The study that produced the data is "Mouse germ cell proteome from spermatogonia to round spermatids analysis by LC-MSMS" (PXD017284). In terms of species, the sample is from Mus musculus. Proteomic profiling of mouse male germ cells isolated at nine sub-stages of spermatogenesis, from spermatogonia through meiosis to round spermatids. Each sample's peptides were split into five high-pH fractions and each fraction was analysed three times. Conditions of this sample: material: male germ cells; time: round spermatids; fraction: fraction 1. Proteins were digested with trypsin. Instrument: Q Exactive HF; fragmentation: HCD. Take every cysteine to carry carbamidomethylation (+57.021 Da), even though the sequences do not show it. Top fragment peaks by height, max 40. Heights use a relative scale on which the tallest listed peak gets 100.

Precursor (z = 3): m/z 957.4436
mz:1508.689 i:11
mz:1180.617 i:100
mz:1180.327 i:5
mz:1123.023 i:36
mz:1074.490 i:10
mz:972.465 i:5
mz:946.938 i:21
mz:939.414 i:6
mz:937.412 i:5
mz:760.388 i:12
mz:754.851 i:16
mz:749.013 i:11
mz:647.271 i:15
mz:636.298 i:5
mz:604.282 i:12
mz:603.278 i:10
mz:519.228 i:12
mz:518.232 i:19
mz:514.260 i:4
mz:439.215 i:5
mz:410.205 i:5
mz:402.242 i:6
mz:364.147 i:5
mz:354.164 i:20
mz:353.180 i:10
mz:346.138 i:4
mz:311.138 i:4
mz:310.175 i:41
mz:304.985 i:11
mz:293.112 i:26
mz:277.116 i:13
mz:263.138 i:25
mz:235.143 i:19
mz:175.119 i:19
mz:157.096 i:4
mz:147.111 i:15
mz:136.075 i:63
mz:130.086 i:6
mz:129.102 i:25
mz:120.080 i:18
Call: VYFESPPGTPGETPGPGNNPDKDDQVR, fairly high
Elemental formula: C124H184N34O45
Monoisotopic mass: 2869.3155 Da
Mass error: -2.3 ppm
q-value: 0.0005
Source protein: Protein phosphatase 1 regulatory subunit 14 (Ppp1r14bl, Q14BX6)
Residues: 28-54
Organism: Mus musculus
Neutral mass: 2869.309 Da
Annotation:
mz:1508.689 i:11 id:y14
mz:1180.617 i:100 id:unassigned
mz:1180.327 i:5 id:unassigned
mz:1123.023 i:36 id:y22^2
mz:1074.490 i:10 id:y21^2
mz:972.465 i:5 id:y8
mz:946.938 i:21 id:y18^2
mz:939.414 i:6 id:unassigned
mz:937.412 i:5 id:unassigned
mz:760.388 i:12 id:y6
mz:754.851 i:16 id:y14^2
mz:749.013 i:11 id:unassigned
mz:647.271 i:15 id:unassigned
mz:636.298 i:5 id:unassigned
mz:604.282 i:12 id:unassigned
mz:603.278 i:10 id:unassigned
mz:519.228 i:12 id:unassigned
mz:518.232 i:19 id:unassigned
mz:514.260 i:4 id:unassigned
mz:439.215 i:5 id:unassigned
mz:410.205 i:5 id:b3
mz:402.242 i:6 id:y3
mz:364.147 i:5 id:internal FES
mz:354.164 i:20 id:unassigned
mz:353.180 i:10 id:internal PPGT
mz:346.138 i:4 id:internal FES-H2O
mz:311.138 i:4 id:internal YF
mz:310.175 i:41 id:unassigned
mz:304.985 i:11 id:unassigned
mz:293.112 i:26 id:unassigned
mz:277.116 i:13 id:internal FE
mz:263.138 i:25 id:b2
mz:235.143 i:19 id:a2
mz:175.119 i:19 id:y1
mz:157.096 i:4 id:unassigned
mz:147.111 i:15 id:unassigned
mz:136.075 i:63 id:immonium Y
mz:130.086 i:6 id:unassigned
mz:129.102 i:25 id:unassigned
mz:120.080 i:18 id:immonium F